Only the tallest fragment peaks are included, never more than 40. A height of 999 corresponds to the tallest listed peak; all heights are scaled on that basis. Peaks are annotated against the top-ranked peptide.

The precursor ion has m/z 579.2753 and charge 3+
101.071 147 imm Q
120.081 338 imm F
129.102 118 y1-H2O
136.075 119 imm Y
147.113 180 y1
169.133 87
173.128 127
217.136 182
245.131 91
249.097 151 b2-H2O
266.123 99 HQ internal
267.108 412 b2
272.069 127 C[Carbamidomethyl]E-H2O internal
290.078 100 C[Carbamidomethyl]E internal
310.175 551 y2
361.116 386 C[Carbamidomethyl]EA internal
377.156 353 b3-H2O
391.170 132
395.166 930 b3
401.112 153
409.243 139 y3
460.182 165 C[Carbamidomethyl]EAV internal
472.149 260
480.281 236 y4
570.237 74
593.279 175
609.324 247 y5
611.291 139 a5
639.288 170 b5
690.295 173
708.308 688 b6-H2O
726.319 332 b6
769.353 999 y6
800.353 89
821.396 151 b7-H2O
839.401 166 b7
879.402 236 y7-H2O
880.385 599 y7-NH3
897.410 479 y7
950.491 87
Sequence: EHQPFSLQC[Carbamidomethyl]EAVYK (99%)
Mods: carbamidomethylation on C9
Elemental formula: C77H114N20O24S
Precursor mass error: +0.3 ppm
Matched intensity: 84%
Backbone bonds with an ion: 11 of 13
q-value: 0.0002
Neutral mass: 1734.804 Da
Stretches of unproven order: E1-H2, P4-F5

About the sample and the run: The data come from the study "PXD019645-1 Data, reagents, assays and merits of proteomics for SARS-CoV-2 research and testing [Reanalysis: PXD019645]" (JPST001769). Cleaved with trypsin. Measured on Orbitrap Fusion Lumos.